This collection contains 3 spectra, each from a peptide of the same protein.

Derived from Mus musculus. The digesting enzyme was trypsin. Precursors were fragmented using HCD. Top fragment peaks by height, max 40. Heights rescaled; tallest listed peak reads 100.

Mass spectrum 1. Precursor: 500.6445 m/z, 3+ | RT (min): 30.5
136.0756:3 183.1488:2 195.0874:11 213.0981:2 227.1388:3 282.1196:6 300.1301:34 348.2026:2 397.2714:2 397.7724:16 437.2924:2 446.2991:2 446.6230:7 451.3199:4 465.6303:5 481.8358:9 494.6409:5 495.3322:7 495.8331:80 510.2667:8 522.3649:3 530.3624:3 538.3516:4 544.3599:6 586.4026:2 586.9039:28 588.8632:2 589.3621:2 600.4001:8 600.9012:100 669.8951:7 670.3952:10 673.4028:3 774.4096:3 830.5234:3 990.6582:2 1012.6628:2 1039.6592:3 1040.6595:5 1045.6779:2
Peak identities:
ion	m/z
y3	300.13
y5	510.27
b2(2+)	397.77
b3(2+)	446.30
b4	990.66
b4(2+)	495.83
b5(2+)	544.36
b6(2+)	600.90
y3-18	282.12
b3-18(2+)	437.29
precursor-18(3+)	494.64
int HG	195.09
int PIH	348.20
int K[TMTpro]P	530.36
Putative IDs:
- [TMTpro]-GK[TMTpro]PVPIHGS (98%)

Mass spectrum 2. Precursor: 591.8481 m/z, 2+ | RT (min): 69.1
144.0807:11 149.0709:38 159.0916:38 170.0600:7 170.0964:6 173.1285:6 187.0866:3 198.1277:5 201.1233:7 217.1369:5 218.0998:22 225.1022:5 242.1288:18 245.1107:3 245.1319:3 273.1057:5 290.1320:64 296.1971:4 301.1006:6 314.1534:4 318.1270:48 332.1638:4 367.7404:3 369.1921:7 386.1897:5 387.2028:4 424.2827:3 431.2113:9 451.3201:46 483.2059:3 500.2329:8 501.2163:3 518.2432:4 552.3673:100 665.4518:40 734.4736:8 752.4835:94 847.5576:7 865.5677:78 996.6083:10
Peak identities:
ion	m/z
y1	451.32
y2	552.37
y3	665.45
y4	752.48
y5	865.57
y6	996.61
b2	318.13
b3	431.21
b4	518.24
y4-18	734.47
y4-18(2+)	367.74
y5-18	847.56
y5-18(2+)	424.28
b4-18	500.23
a2	290.13
int LS-28	173.13
int LS	201.12
int ML-28	217.14
int ML	245.13
int MLS-18	314.15
int MLS	332.16
imm(W)	159.09
Putative IDs:
- WMLSLTK[TMTpro] (99%)

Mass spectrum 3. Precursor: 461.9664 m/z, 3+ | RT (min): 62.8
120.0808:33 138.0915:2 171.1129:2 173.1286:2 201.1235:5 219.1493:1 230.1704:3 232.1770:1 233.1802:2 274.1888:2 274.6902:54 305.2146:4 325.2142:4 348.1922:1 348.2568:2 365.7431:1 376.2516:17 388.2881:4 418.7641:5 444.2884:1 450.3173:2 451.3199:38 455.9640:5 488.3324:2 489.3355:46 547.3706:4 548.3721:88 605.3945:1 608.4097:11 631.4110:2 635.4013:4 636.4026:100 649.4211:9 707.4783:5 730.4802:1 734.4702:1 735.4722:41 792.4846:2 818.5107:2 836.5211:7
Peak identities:
ion	m/z
y1	451.32
y2	548.37
y2(2+)	274.69
y3	649.42
y3(2+)	325.21
b1	376.25
b2	489.34
b3	636.40
b4	735.47
b5	836.52
y3-18	631.41
y4-18	730.48
y4-18(2+)	365.74
b5-18	818.51
a1	348.26
a3	608.41
a4	707.48
precursor-18(3+)	455.96
int VT-28	173.13
int VT	201.12
int FVT	348.19
imm(F)	120.08
tag ion	305.21
Putative IDs:
- [TMTpro]-ALFVTPK[TMTpro] (99%)

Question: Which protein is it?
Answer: 2',3'-cyclic-nucleotide 3'-phosphodiesterase (Cnp, P16330).

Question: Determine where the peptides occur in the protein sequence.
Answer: ALFVTPK (287-293), WMLSLTK (379-385), GKPVPIHGS (400-408).

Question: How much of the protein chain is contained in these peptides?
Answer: Coverage 5% (23/420 residues).